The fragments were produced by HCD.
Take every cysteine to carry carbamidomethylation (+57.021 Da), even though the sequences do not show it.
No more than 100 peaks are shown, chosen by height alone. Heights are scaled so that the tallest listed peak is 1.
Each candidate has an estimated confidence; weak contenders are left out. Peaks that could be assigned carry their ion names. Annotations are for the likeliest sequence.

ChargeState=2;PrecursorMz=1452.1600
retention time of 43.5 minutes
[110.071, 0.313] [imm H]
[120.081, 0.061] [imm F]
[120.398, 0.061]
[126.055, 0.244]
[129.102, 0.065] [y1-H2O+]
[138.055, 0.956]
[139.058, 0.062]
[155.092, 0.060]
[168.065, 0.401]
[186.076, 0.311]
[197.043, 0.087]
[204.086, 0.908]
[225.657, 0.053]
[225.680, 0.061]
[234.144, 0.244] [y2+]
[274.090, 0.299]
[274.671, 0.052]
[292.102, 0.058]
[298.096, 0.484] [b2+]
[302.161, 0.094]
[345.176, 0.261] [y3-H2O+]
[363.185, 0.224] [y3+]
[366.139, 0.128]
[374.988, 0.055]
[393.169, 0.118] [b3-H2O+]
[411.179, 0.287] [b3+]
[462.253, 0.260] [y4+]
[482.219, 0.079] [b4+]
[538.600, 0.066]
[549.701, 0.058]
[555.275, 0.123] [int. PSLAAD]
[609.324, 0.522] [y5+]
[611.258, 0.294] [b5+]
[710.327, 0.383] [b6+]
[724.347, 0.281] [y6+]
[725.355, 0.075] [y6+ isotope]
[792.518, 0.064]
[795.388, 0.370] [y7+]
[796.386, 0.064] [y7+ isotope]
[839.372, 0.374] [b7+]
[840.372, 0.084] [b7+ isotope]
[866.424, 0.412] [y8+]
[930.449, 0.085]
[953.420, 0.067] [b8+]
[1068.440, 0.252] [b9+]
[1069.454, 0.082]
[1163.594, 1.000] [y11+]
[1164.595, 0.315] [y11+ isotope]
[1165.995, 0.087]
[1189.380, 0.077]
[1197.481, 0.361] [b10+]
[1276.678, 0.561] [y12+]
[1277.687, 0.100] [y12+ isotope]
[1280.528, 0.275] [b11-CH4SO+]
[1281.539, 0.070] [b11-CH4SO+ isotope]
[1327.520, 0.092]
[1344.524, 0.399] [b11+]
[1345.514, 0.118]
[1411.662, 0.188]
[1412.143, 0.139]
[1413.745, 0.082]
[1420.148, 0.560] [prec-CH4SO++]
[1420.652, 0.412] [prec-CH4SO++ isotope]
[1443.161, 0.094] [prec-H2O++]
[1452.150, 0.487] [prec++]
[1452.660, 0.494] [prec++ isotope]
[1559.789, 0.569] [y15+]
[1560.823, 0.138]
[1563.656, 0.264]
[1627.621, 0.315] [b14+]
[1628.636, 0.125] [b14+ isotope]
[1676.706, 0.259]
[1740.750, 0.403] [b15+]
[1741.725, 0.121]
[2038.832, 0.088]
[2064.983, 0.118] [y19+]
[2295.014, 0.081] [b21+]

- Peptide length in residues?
  Length: 26 residues.

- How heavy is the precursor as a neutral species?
  2902.305 Da, calculated as (m/z − 1.00728) × 2.

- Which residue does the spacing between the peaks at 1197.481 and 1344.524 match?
  The difference is 147.043, which corresponds to methionine (M) with oxidation, residue mass 147.035.

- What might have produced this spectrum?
  HCIAEVENDEM(+15.99)PADLPSLAADFVESK
Probability correct: 99%

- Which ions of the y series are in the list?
  y2, y3, y4, y5, y6, y7, y8, y11, y12, y15 and y19.